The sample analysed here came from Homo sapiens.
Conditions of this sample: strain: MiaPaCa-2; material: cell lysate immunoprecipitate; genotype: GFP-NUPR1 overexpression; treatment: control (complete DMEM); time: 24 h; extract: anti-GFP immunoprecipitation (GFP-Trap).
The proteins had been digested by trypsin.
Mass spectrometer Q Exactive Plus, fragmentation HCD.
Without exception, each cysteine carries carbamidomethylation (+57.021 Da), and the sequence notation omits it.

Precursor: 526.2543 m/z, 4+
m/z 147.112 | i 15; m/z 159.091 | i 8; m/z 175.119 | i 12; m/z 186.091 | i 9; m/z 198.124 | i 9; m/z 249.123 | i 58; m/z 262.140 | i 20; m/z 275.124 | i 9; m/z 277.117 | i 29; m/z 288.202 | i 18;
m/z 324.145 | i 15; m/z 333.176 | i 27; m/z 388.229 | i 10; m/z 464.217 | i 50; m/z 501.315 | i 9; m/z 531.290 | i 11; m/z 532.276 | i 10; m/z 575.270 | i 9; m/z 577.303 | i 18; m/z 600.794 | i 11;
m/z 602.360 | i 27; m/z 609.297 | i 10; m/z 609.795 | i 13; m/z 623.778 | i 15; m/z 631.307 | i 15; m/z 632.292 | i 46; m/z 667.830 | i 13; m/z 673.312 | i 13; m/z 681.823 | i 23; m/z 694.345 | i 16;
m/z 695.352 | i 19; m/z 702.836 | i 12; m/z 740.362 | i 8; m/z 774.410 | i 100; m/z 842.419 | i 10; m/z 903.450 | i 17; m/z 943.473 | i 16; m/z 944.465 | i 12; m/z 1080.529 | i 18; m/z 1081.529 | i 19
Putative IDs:
#1 KLEYNYNSHNVYIMADK 99%
Modified residues: none
Calculated monoisotopic mass: 2100.9939 Da
Precursor error: -2.7 ppm
Matched intensity: 33%
Bond coverage: 8 of 16
Protein's organism: Aequorea victoria
Cleavage: one end was not made by the enzyme
Order not fixed by the main ion series: K1-H9
Peak identities: 147.11: y1; 262.14: y2; 333.18: y3; 464.22: y4; 575.27: b9^2+; 577.30: y5; 623.78: b10-NH3^2+; 631.31: b5-NH3; 632.29: b10^2+; 673.31: b11-NH3^2+; 681.82: b11^2+; 740.36: y6